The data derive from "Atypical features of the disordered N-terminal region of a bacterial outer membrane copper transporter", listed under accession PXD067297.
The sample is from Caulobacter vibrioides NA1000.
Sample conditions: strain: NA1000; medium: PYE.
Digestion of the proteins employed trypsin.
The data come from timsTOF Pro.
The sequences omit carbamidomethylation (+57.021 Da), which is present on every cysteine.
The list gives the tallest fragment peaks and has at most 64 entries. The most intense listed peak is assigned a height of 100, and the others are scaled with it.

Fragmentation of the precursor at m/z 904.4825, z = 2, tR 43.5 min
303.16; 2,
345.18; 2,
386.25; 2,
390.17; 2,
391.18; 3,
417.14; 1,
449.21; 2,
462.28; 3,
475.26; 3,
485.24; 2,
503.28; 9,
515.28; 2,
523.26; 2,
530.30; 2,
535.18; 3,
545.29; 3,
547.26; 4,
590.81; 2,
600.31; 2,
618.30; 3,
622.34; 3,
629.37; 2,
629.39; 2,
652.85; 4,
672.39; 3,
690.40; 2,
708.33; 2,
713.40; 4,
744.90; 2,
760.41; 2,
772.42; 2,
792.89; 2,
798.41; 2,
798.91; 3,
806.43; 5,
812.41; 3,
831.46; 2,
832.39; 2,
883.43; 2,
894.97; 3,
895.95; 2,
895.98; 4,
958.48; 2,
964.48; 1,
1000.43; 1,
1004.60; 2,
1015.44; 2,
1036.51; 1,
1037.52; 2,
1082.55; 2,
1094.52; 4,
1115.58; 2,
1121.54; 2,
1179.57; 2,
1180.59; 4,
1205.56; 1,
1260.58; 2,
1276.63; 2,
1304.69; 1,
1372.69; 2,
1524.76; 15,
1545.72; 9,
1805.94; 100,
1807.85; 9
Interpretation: LVAPFTPHLAEEAWAR
Match confidence: 90%
Elemental formula: C85H126N22O22 | Matched intensity: 14% | Backbone bonds with an ion: 6 of 15 | Protein: Leucine--tRNA ligase (leuS, B8GW27) | Measured neutral mass: 1806.950 Da
Fragment assignments: y4 (503.28); b6 (629.37); y14(2+) (798.41); y14(2+) isotope (798.91); y7 (832.39); prec-NH3(2+) (895.98); y9 (1082.55); y10 (1179.57); y13 (1524.76)